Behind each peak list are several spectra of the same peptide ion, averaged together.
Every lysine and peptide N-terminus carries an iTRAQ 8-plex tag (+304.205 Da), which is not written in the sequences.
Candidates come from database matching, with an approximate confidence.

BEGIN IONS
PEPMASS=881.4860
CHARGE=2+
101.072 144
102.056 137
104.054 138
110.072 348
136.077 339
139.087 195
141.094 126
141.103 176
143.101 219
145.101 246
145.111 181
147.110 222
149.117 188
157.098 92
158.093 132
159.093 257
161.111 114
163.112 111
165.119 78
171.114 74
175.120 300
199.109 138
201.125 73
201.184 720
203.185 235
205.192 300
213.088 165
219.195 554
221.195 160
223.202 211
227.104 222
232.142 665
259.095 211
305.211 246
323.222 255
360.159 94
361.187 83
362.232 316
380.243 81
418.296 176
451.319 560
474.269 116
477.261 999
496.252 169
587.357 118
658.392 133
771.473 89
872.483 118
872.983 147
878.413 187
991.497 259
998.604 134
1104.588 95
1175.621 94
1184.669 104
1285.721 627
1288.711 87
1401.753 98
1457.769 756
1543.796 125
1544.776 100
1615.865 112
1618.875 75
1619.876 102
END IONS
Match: GN(deam)TGENLLALLEGR
Est. probability: 99%
Chemical formula: C68[13C]7H128N21[15N]O26
Ion assignments:
  175.120 y1+
  232.142 y2+
  361.187 y3+
  474.269 y4+
  587.357 y5+
  658.392 y6+
  771.473 y7+
  998.604 y9+
  1184.669 y11+
  1285.721 y12+
  362.232 b1+
  477.261 b2+
  878.413 b6+
  991.497 b7+
  1104.588 b8+
  1175.621 b9+
  1288.711 b10+
  158.093 y1-NH3+
  872.483 p-H2O++
  872.983 p-NH3++
  102.056 imm. E
  305.211 tag ion

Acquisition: Sample organism: Escherichia coli. Fragmentation technique: HCD.